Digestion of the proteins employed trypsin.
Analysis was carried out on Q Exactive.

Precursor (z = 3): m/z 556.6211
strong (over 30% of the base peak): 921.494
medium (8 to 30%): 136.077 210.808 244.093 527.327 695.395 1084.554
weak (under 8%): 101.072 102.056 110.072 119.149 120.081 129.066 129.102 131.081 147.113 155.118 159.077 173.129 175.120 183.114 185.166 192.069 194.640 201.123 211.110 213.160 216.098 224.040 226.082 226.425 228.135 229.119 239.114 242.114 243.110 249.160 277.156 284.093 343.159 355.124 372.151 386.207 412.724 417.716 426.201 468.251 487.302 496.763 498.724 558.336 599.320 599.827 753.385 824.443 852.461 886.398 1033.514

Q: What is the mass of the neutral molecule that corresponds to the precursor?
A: Mass (neutral) 1666.841 Da, computed as (m/z − 1.00728) × 3.

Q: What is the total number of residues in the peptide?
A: 15 amino acid residues.

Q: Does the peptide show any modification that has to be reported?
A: Modifications to report: none.

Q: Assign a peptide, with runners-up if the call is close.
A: GANEVLYPEHAQALR
Confidence: 0.99

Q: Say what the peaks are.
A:
a2: 101.072
imm E: 102.056
imm H: 110.072
b2: 129.066
imm Y: 136.077
y1: 175.120
int VL-28: 185.166
int EV-28: 201.123
int EV-18: 211.110
int VL: 213.160
int NE-28: 216.098
b3-17: 226.082
int EV: 229.119
b3: 243.110
int NE: 244.093
int LY-28: 249.160
int LY: 277.156
b4-17: 355.124
b4: 372.151
y7^2: 412.724
y4: 487.302
y5: 558.336
y10^2: 599.320
y10^2 13C: 599.827
y6: 695.395
y7: 824.443
y8: 921.494
y9: 1084.554

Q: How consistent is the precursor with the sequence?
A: That is an error of -0.7 ppm, since the calculated m/z is 556.6215.

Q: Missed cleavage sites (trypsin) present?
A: No.

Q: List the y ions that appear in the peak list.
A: y1, y4, y5, y6, y7, y8, y9 and y10.

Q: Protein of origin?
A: Pyridoxine kinase (pdxK, P39610), residues 114 to 128.